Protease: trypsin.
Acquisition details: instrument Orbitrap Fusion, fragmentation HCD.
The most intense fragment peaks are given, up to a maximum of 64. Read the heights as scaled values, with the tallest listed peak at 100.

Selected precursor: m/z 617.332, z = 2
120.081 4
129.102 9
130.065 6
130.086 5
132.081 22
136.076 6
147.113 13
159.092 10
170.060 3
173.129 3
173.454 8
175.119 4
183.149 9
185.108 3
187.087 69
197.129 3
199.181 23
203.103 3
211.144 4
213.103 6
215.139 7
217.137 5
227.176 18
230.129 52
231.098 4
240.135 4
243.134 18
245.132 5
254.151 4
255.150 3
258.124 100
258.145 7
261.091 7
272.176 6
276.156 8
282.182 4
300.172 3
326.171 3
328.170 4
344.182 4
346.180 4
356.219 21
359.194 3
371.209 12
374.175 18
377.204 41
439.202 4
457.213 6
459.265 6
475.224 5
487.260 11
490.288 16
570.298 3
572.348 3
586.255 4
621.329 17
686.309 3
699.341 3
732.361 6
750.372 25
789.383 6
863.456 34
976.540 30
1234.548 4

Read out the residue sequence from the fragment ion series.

The neutral mass of the precursor (m/z 617.332, 2+) is 1232.649 Da.

y series read C-terminus first; origin at water plus a proton (19.018):
y1 147.113: +128.095 = K
y2 276.156: +129.043 = E
y3 377.204: +101.048 = T
y4 490.288: +113.084 = L/I
y5 621.329: +131.041 = M
y6 750.372: +129.043 = E
y7 863.456: +113.084 = L/I
y8 976.540: +113.084 = L/I
The last y ion falls 257.12 short of MH+, which corresponds to a gap that could be A + W, or E + Q

b ions in order from the N-terminus, measured from a proton (1.007):
b2 258.124: +257.117 = a gap that could be A + W, or E + Q
b3 371.209: +113.085 = L/I

Putting the steps together: [257.117 Da]LLEMLTEK. This is not a full sequence. Any L could be I.

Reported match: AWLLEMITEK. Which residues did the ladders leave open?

- AW: calculated 257.116, observed 257.117
Whole peptide: calculated 1232.647 Da, measured 1232.649.

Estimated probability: 0.98
Assignments:
| m/z | ion |
|---|---|
| 129.102 | y1-18 |
| 130.086 | y1-17 |
| 147.113 | y1 |
| 159.092 | immonium W |
| 197.129 | IT-18 internal |
| 199.181 | LL-28 internal |
| 203.103 | TE-28 internal |
| 215.139 | IT internal |
| 217.137 | MI-28 internal |
| 227.176 | LL internal |
| 230.129 | a2 |
| 231.098 | TE internal |
| 243.134 | LE internal |
| 245.132 | MI internal |
| 258.124 | b2 |
| 258.145 | y2-18 |
| 261.091 | EM internal |
| 272.176 | WL-28 internal |
| 276.156 | y2 |
| 300.172 | WL internal |
| 326.171 | ITE-18 internal |
| 328.170 | MIT-18 internal |
| 344.182 | ITE internal |
| 346.180 | MIT internal |
| 356.219 | LLE internal |
| 359.194 | y3-18 |
| 371.209 | b3 |
| 374.175 | LEM internal |
| 377.204 | y3 |
| 475.224 | EMIT internal |
| 487.260 | LLEM internal |
| 490.288 | y4 |
| 621.329 | y5 |
| 732.361 | y6-18 |
| 750.372 | y6 |
| 863.456 | y7 |
| 976.540 | y8 |